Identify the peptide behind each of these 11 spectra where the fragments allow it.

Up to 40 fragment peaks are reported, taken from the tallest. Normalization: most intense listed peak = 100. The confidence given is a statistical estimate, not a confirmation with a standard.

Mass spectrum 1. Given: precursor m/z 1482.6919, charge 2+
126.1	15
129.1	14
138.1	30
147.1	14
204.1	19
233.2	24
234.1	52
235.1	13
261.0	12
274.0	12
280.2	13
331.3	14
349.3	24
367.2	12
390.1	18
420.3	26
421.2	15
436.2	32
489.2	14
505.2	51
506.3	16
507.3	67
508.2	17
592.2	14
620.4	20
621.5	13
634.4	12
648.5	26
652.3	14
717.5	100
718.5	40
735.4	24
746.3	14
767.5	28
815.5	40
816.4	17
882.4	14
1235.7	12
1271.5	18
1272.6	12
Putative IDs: no peptide assigned

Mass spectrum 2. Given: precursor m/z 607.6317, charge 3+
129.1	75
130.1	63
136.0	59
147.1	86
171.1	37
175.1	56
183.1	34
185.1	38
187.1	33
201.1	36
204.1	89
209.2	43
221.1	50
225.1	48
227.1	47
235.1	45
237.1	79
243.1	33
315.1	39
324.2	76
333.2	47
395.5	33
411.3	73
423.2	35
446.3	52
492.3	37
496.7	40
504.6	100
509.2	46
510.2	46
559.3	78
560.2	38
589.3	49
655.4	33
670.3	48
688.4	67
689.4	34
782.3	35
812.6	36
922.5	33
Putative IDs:
- VSHVSTGGGAS(+79.97)LELLEGK [leaning]
- VSHVST(+79.97)GGGASLELLEGK [doubtful]
- VSHVS(+79.97)TGGGASLELLEGK [doubtful]
Localization is not certain.
Matched peaks, taking the likeliest candidate:
* 204.1 = y2
* 147.1 = y1
* 559.3 = y5
* 324.2 = b3
* 129.1 = y1-H2O
* 688.4 = y6
* 446.3 = y4
* 333.2 = y3
* 510.2 = b5
* 560.2 = y5 iso1
* 492.3 = b5-H2O
* 782.3 = b9
* 423.2 = b4
* 689.4 = y6 iso1
* 187.1 = b2

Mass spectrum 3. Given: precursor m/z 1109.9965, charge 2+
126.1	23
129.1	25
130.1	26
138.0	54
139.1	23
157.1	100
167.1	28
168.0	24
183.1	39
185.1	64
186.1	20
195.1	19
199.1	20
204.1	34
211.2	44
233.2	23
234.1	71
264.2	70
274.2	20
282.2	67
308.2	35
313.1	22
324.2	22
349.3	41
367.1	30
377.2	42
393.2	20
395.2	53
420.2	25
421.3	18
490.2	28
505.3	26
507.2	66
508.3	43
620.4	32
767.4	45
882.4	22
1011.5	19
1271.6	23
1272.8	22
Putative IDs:
- SPPLLGSES(+79.97)PYEDFLSADSK [leaning]
- SPPLLGS(+79.97)ESPYEDFLSADSK [doubtful]
Localization is not certain.
Matched peaks, taking the likeliest candidate:
* 157.1 = a2
* 234.1 = y2
* 264.2 = b3-H2O
* 282.2 = b3
* 507.2 = y5
* 185.1 = b2
* 395.2 = b4
* 767.4 = y7
* 377.2 = b4-H2O
* 349.3 = y3
* 620.4 = y6
* 167.1 = b2-H2O
* 490.2 = y5-NH3 or b5-H2O
* 130.1 = y1-NH3
* 129.1 = y1-H2O
* 420.2 = y4
* 1271.6 = y11
* 882.4 = y8
* 1272.8 = y11 iso1
* 1011.5 = y9

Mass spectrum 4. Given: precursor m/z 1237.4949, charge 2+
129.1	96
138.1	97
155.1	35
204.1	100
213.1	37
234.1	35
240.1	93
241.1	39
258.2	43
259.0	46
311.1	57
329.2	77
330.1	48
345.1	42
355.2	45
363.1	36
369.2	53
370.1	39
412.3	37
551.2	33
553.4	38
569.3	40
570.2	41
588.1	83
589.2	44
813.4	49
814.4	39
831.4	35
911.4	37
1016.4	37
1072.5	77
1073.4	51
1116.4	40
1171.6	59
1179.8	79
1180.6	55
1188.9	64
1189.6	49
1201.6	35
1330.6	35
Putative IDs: none found

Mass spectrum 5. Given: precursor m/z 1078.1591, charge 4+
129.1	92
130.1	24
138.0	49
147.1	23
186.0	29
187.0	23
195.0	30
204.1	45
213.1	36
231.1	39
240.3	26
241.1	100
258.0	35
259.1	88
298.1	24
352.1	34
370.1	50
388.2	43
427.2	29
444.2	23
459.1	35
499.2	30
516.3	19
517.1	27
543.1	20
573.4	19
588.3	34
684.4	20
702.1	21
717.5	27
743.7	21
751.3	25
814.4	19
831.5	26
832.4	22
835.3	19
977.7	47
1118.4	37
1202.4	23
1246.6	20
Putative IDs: no reliable match

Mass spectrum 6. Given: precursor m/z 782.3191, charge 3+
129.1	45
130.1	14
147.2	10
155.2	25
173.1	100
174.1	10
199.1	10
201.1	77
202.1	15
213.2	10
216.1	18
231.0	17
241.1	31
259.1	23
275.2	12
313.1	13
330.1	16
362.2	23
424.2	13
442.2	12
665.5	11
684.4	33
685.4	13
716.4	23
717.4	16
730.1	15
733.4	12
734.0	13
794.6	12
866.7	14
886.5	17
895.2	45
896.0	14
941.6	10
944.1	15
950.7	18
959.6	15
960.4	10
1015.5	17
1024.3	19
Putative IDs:
- AEEEGGSEEEGSDRS(+79.97)PQESKK [fairly confident]
- AEEEGGSEEEGS(+79.97)DRSPQESKK [doubtful]
Localization is not certain.
Matched peaks, taking the likeliest candidate:
* 173.1 = a2
* 201.1 = b2
* 129.1 = y1-H2O
* 895.2 = y17-H3PO4++
* 362.2 = y3
* 716.4 = y6
* 330.1 = b3
* 959.6 = y18-H3PO4++
* 944.1 = y17++
* 730.1 = y13-H3PO4++
* 866.7 = y16-H3PO4++
* 734.0 = b20+++
* 442.2 = y7++ or b4-NH3
* 275.2 = y2
* 794.6 = y14-H3PO4++
* 665.5 = y12-H3PO4++
* 147.2 = y1
* 941.6 = y8-H3PO4

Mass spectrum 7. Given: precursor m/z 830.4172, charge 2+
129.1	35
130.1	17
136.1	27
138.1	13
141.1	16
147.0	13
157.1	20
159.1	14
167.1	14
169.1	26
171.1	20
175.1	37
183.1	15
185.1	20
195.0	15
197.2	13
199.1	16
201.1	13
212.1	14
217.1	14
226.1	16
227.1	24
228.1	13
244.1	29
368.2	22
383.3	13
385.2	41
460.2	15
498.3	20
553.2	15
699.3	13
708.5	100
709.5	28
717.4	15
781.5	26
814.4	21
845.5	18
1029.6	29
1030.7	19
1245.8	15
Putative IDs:
- GASTFS(+79.97)PSHPLLPLR [fairly confident]
Matched peaks:
* 708.5 = y6
* 385.2 = y3
* 175.1 = y1
* 129.1 = b2
* 1029.6 = y9
* 709.5 = y6 iso1
* 781.5 = parent-H3PO4++
* 368.2 = y3-NH3
* 157.1 = y1-H2O
* 498.3 = y4
* 1030.7 = y9 iso1
* 845.5 = y7
* 199.1 = b3-NH3
* 717.4 = y13-H3PO4++ or b8-H3PO4
* 1245.8 = y11-H3PO4

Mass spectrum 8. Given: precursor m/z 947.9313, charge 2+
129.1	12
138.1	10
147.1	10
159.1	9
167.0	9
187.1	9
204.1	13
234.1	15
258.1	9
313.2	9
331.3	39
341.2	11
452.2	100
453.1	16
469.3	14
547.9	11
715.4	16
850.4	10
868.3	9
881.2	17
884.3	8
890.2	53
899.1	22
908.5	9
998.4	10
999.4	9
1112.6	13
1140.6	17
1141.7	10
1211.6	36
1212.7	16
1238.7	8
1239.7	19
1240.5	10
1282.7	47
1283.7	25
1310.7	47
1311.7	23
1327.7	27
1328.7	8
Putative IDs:
- GEATAERPGEAAVASS(+79.97)PSK [fairly confident]
- GEATAERPGEAAVAS(+79.97)SPSK [doubtful]
Localization is not certain.
Matched peaks, taking the likeliest candidate:
* 1282.7 = a14
* 1310.7 = b14
* 331.3 = y3
* 1211.6 = a13
* 1311.7 = b14 iso1
* 899.1 = parent-H3PO4++
* 1239.7 = b13
* 1140.6 = b12
* 715.4 = b7
* 234.1 = y2
* 1112.6 = a12
* 129.1 = y1-H2O
* 341.2 = b4-H2O
* 147.1 = y1
* 1141.7 = b12 iso1
* 998.4 = b10
* 1240.5 = b13 iso1
* 187.1 = b2
* 313.2 = y3-H2O
* 258.1 = b3
* 159.1 = a2
* 1238.7 = y13-H3PO4

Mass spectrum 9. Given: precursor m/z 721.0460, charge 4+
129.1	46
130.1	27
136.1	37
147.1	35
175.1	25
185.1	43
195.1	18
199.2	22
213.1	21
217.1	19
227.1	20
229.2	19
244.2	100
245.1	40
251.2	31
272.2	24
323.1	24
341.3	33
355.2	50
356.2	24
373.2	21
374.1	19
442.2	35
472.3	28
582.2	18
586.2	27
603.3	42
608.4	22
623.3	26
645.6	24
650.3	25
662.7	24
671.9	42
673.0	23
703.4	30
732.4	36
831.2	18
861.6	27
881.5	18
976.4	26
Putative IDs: unidentified

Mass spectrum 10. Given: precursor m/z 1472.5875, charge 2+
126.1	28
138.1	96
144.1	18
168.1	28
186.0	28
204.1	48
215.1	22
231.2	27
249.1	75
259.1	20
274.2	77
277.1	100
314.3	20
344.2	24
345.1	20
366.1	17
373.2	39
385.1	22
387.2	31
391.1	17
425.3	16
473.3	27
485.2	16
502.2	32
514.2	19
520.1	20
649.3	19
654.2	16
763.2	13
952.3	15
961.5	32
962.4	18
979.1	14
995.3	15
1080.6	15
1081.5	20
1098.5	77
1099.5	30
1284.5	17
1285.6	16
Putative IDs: not identified

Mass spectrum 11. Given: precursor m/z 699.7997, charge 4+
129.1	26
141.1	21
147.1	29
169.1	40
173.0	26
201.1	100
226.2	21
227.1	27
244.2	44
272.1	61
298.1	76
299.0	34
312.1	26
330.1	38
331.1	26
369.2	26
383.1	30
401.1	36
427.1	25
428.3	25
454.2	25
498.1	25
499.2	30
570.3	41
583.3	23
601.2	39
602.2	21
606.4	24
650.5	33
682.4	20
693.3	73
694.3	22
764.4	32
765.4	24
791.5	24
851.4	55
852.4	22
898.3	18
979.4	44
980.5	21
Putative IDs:
- EAAEAEPAEPSS(+79.97)PAAEAEGASASSTSSPK [leaning]
- EAAEAEPAEPS(+79.97)SPAAEAEGASASSTSSPK [doubtful]
Localization is not certain.
Matched peaks, taking the likeliest candidate:
* 201.1 = b2
* 693.3 = y7
* 272.1 = b3
* 851.4 = y9
* 244.2 = y2
* 979.4 = y11
* 601.2 = b6
* 401.1 = b4
* 764.4 = y8
* 383.1 = b4-H2O
* 147.1 = y1
* 227.1 = y2-NH3
* 331.1 = y3
* 129.1 = y1-H2O
* 173.0 = a2
* 454.2 = b5-H2O
* 606.4 = y6
* 583.3 = b6-H2O
* 694.3 = y7 iso1
* 852.4 = y9 iso1
* 226.2 = y2-H2O
* 980.5 = y11 iso1
* 898.3 = b9

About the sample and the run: The analysed material came from Mus musculus. The mass spectrometer used for acquisition was Orbitrap Fusion Lumos. Expect fragment mass errors of up to 0.5 m/z.